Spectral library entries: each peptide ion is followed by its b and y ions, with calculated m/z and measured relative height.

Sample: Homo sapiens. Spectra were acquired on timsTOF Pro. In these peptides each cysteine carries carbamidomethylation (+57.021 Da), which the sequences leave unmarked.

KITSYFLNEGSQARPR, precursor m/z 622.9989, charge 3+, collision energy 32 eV
242.19/0.295 (b2)
272.17/0.164 (y2)
343.23/0.409 (b3)
386.21/0.336 (y7²⁺)
430.27/0.286 (b4)
450.74/0.332 (y8²⁺)
499.31/0.055 (y4)
564.30/0.341 (y10²⁺)
627.37/0.304 (y5)
637.83/0.364 (y11²⁺)
714.40/0.245 (y6)
719.37/0.277 (y12²⁺)
720.36/0.250 (b13²⁺)
740.40/0.173 (b6)
762.88/0.563 (y13²⁺)
771.42/0.405 (y7)
813.41/1.000 (y14²⁺)
846.94/0.223 (b15²⁺)
853.48/0.223 (b7)
869.95/0.295 (y15²⁺)
1014.51/0.446 (y9)
1127.59/0.050 (y10)
1153.59/0.105 (b10)

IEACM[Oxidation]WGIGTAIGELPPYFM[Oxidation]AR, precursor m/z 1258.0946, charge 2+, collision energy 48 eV
393.19/0.818 (y3)
474.20/0.805 (b4)
540.26/1.000 (y4)
800.38/0.649 (y6)
807.32/0.532 (b6)
864.34/0.792 (b7)
897.43/0.974 (y7)
977.42/0.532 (b8)
1010.51/0.597 (y8)
1034.44/0.559 (b9)
1196.58/0.740 (y10)
1206.53/0.636 (b11)
1309.66/0.377 (y11)
1319.61/0.792 (b12)
1376.63/0.857 (b13)
1380.70/0.143 (y12)
1618.76/0.130 (b15)

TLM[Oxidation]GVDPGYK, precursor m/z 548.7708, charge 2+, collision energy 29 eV
310.18/0.390 (y2)
362.17/0.258 (b3)
367.20/0.333 (y3)
419.20/0.399 (b4)
464.25/1.000 (y4)
518.26/0.423 (b5)
579.28/0.258 (y5)
735.37/0.488 (y7)
882.40/0.286 (y8)

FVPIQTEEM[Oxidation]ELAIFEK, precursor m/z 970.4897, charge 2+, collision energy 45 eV
276.16/0.669 (y2)
344.20/0.483 (b3)
423.22/1.000 (y3)
457.28/0.636 (b4)
536.31/0.525 (y4)
585.34/0.305 (b5)
607.34/0.559 (y5)
686.39/0.525 (b6)
720.43/0.263 (y6)
815.43/0.331 (b7)
849.47/0.254 (y7)
996.51/0.568 (y8)
1125.55/0.365 (y9)
1254.59/0.500 (y10)
1355.64/0.178 (y11)
1404.67/0.339 (b12)
1483.70/0.093 (y12)
1596.78/0.093 (y13)

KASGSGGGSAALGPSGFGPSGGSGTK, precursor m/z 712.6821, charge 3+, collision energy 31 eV
305.18/0.151 (y3)
345.16/0.430 (b9²⁺)
374.19/0.467 (y9²⁺)
380.68/0.485 (b10²⁺)
392.21/0.146 (y4)
416.20/0.388 (b11²⁺)
447.72/0.697 (y10²⁺)
449.24/0.333 (y5)
472.74/0.333 (b12²⁺)
488.25/0.079 (b6)
501.25/0.873 (b13²⁺)
506.26/0.249 (y6)
568.27/1.000 (y13²⁺)
593.29/0.285 (y7)
593.30/0.285 (b15²⁺)
596.78/0.921 (y14²⁺)
602.29/0.242 (b8)
621.81/0.370 (b16²⁺)
653.33/0.285 (y15²⁺)
688.84/0.339 (y16²⁺)
689.32/0.352 (b9)
690.34/0.558 (y8)
695.34/0.945 (b17²⁺)
724.36/0.370 (y17²⁺)
747.36/0.788 (y9)
760.36/0.612 (b10)
831.40/0.624 (b11)
894.43/0.479 (y10)
944.48/0.418 (b12)
951.45/0.249 (y11)
1001.50/0.442 (b13)
1038.49/0.333 (y12)
1135.54/0.279 (y13)
1185.59/0.061 (b15)
1192.56/0.400 (y14)
1242.61/0.067 (b16)
1447.72/0.061 (y17)

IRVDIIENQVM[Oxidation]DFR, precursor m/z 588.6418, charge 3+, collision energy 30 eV
270.19/0.525 (b2)
322.19/0.550 (y2)
420.25/0.488 (b7²⁺)
437.21/0.244 (y3)
477.27/0.162 (b8²⁺)
484.29/0.600 (b4)
541.30/0.438 (b9²⁺)
584.25/1.000 (y4)
597.37/0.731 (b5)
664.36/0.231 (b11²⁺)
683.32/0.469 (y5)
710.46/0.981 (b6)
811.38/0.450 (y6)
839.50/0.312 (b7)
925.42/0.069 (y7)
953.54/0.325 (b8)
1054.46/0.162 (y8)
1081.60/0.256 (b9)